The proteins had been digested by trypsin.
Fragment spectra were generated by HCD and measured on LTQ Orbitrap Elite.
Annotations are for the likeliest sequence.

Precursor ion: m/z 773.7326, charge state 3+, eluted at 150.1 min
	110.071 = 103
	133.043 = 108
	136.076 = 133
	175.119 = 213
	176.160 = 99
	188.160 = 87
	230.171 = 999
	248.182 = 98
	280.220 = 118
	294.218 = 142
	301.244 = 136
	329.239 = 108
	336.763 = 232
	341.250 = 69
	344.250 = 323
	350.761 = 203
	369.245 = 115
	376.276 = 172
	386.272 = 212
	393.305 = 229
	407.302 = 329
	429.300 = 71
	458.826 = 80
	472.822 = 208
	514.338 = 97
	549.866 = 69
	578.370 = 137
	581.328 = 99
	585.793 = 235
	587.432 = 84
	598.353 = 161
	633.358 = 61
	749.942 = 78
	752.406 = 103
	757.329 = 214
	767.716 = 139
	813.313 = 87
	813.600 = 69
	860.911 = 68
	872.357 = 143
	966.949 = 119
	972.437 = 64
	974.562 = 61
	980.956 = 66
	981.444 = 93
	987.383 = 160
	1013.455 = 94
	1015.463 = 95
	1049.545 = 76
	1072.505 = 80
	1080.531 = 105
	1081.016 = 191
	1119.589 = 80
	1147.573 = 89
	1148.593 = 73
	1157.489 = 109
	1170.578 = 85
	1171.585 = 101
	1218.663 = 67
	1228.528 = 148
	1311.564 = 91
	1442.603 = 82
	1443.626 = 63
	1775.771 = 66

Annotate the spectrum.
133.043 C(cam) immonium
136.076 Y immonium
175.119 y1
230.171 cleaved tag
294.218 b1++
350.761 b2++
407.302 b3++
472.822 b4++
587.432 b1
752.406 p-CH4SO+++
757.329 y6
813.600 b3
872.357 y7
987.383 y8
1157.489 y10
1228.528 y11
1311.564 y12-CH4SO
1442.603 y13-CH4SO

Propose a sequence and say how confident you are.
[TMT6plex]-K[TMT6plex]LLMM[Oxidation]AGIDDC[Carbamidomethyl]YTSAR
Chance of being right: 0.85
Runners-up: another sequence or form (prob. 0.15)

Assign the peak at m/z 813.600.
m/z 813.600 is identified as b3, representing the first 3 residues (KLL), charge 1+.

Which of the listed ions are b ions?
b1, b2, b3 and b4.

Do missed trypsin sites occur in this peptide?
Uncut after K1; total 1.

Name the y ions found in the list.
y1, y6, y7, y8, y10 and y11.